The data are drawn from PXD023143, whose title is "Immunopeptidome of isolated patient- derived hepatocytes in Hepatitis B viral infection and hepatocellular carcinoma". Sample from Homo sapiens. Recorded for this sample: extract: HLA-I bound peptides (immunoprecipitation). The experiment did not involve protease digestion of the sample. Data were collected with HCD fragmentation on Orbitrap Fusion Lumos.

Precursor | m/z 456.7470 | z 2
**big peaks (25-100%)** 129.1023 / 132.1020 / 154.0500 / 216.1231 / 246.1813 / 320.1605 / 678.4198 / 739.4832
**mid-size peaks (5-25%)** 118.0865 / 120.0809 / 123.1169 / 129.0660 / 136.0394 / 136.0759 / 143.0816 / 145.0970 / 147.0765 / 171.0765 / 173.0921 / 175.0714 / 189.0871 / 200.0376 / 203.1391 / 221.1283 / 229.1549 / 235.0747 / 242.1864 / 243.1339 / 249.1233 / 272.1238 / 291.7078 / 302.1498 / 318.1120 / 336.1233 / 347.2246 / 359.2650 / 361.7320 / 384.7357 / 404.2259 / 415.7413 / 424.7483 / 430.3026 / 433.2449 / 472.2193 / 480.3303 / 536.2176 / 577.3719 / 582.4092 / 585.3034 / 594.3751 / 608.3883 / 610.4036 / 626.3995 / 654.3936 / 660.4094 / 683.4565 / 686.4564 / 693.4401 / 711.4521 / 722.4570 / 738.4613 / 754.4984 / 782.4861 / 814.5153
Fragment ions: 118.09: y1; 246.18: y2; 359.27: y3; 430.30: y4; 577.37: y5; 678.42: y6; 235.07: b2; 336.12: b3; 229.15: y2-NH3; 660.41: y6-H2O; 404.23: y7-H2O 2+; 171.08: b2-CH4SO; 272.12: b3-CH4SO; 318.11: b3-H2O; 536.22: b5-H2O; 424.75: p-CH4SO 2+; 302.15: TFA-H2O internal; 320.16: TFA internal; 433.24: TFAL internal; 120.08: immonium F
Leading candidate: SM[Oxidation]TFALKV (prob. 0.99)
Chemical formula: C41H69N9O12S | Share of listed intensity explained: 28% | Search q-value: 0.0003 | From protein: ATP-binding cassette sub-family C member 5 (ABCC5, O15440) | Location: 442-449 | Order taken from the database: S1-M2